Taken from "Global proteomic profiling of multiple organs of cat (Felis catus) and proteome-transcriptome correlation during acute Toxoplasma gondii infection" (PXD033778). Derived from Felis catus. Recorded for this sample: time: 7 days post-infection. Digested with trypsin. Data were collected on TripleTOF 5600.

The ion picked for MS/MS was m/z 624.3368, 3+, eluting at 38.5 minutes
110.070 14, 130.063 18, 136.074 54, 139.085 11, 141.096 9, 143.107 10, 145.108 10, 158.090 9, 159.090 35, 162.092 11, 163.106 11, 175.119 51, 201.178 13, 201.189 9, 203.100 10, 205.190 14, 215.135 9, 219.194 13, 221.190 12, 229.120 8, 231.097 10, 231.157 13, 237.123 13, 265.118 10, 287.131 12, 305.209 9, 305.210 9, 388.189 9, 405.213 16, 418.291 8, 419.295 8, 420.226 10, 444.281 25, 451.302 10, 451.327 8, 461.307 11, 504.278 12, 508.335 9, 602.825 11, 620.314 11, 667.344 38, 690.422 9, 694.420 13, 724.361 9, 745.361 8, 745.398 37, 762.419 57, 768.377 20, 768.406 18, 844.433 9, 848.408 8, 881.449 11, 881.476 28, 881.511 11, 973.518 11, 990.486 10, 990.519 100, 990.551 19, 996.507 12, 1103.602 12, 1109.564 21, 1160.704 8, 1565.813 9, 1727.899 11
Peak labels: [(175.119, "y1"), (405.213, "y3"), (504.278, "y4"), (667.344, "y5"), (768.377, "y6"), (881.476, "y7"), (996.507, "y8"), (1109.564, "y9"), (461.307, "b1"), (231.157, "b1++"), (762.419, "b3"), (990.519, "b5"), (1103.602, "b6"), (602.825, "b7++"), (158.090, "y1-NH3"), (287.131, "y2-NH3"), (388.189, "y3-NH3"), (745.398, "b3-NH3"), (973.518, "b5-NH3"), (203.100, "TE-CO internal"), (231.097, "TE internal"), (237.123, "TY-CO internal"), (265.118, "TY internal"), (136.074, "imm(Y)"), (159.090, "imm(W)"), (305.210, "intact tag")]
Assignment: (+304.21)-RWDLDLTYVTER
Certainty: confident, 99%
Mods: an iTRAQ 8-plex tag on the N-terminus; Intensity explained: 59%; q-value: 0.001; Species: Felis catus; Measured neutral mass: 1869.989 Da; Residues the ladder does not order: W2-D3, T10-E11